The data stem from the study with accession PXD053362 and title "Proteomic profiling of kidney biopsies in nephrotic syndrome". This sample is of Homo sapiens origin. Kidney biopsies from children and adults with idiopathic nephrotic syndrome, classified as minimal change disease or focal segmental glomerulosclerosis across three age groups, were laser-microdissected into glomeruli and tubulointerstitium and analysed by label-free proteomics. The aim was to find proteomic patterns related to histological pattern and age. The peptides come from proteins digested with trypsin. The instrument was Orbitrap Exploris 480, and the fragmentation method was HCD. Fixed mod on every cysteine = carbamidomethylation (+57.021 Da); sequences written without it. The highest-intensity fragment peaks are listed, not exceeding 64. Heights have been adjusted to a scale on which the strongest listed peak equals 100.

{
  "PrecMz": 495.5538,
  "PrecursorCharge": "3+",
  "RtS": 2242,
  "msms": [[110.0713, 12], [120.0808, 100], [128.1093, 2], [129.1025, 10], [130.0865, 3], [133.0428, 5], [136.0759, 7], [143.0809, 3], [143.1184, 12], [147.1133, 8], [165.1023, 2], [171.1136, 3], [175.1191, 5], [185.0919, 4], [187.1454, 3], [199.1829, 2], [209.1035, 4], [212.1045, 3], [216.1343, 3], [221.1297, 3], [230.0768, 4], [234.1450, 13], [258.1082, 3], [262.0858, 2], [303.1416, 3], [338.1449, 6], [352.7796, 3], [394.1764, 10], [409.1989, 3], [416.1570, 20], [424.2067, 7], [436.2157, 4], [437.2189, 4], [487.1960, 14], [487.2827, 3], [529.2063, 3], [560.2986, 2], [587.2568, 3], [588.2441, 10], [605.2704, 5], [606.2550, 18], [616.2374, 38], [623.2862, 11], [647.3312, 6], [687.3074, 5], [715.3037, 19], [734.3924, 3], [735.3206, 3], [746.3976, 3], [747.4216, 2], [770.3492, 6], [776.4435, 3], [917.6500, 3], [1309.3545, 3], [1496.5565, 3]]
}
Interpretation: DYHAEVFQTCSK (99%)
Mass error: -0.4 ppm
Matched intensity: 75%
Bond coverage: 8 of 11
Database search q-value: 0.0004
Observed mass: 1483.640 Da
Labelled peaks: 110.0713 H immonium | 120.0808 F immonium | 129.1025 y1-18 | 130.0865 y1-17 | 133.0428 C(cam) immonium | 136.0759 Y immonium | 147.1133 y1 | 209.1035 internal-HA | 216.1343 y2-18 | 234.1450 y2 | 262.0858 internal-TC | 303.1416 y5-18^2+ | 338.1449 internal-HAE | 394.1764 y3 | 416.1570 b3 | 487.1960 b4 | 588.2441 a5 | 605.2704 y5-18 | 606.2550 y5-17 | 616.2374 b5 | 623.2862 y5 | 687.3074 a6 | 715.3037 b6 | 770.3492 y6